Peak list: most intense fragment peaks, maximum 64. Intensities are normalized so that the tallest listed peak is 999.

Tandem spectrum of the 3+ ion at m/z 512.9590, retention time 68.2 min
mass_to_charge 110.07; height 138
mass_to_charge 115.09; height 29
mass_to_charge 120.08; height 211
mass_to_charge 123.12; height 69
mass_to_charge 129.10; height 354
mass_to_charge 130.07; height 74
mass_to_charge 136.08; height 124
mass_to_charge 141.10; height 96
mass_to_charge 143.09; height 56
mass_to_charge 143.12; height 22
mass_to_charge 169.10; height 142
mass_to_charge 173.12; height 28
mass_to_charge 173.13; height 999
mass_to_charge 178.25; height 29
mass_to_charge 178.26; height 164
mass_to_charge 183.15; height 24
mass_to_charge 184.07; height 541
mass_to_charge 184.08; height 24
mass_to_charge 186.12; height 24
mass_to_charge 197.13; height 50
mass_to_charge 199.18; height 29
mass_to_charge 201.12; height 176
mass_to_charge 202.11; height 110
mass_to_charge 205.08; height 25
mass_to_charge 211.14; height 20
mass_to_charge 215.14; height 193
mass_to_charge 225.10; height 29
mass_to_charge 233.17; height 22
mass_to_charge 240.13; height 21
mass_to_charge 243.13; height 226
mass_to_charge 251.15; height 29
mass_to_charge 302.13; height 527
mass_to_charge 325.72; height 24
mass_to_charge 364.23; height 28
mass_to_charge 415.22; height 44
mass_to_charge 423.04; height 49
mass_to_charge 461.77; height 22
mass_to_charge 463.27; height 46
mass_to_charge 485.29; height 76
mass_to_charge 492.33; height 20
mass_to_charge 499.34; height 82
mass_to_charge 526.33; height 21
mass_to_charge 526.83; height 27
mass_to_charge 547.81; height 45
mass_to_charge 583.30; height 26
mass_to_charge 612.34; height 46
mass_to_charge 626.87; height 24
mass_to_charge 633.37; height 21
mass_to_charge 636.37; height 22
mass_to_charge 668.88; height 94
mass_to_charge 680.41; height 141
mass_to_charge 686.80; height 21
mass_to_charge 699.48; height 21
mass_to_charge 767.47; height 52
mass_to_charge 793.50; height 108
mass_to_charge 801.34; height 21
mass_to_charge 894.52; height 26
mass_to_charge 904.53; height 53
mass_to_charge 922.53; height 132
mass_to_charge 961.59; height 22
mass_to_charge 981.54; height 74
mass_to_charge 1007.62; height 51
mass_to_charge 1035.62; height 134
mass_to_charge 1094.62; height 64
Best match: SLIELSTKLHLPAD
Match probability: 99%
Precursor error: -0.5 ppm; Cleavages seen: 7 of 13; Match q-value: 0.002; Protein: Neurosecretory protein VGF (VGF, O15240); Protein positions: 454-467; Protein's organism: Homo sapiens; Measured neutral mass: 1535.855 Da; Stretches of unproven order: S1-L2, S6-H10, A13-D14
Assignments:
110.07 imm. H
173.13 a2
201.12 b2
205.08 y2
302.13 y3
364.23 internal LHL
415.22 y4
492.33 internal KLHL
547.81 y10++
612.34 y11++
668.88 y12++
981.54 y9
1094.62 y10

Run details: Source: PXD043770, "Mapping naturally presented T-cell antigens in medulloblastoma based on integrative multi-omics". Origin (species): Homo sapiens. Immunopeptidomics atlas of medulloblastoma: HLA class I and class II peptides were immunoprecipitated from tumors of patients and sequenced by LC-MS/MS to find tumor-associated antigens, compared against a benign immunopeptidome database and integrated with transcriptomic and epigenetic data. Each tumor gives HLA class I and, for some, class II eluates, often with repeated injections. The sample: material: brain tumor tissue; clinical group: medulloblastoma; extract: HLA class II immunoprecipitation (Tü39 and L243). Note that the peptides were measured with no protease digestion. These are HCD spectra acquired on Orbitrap Fusion Lumos.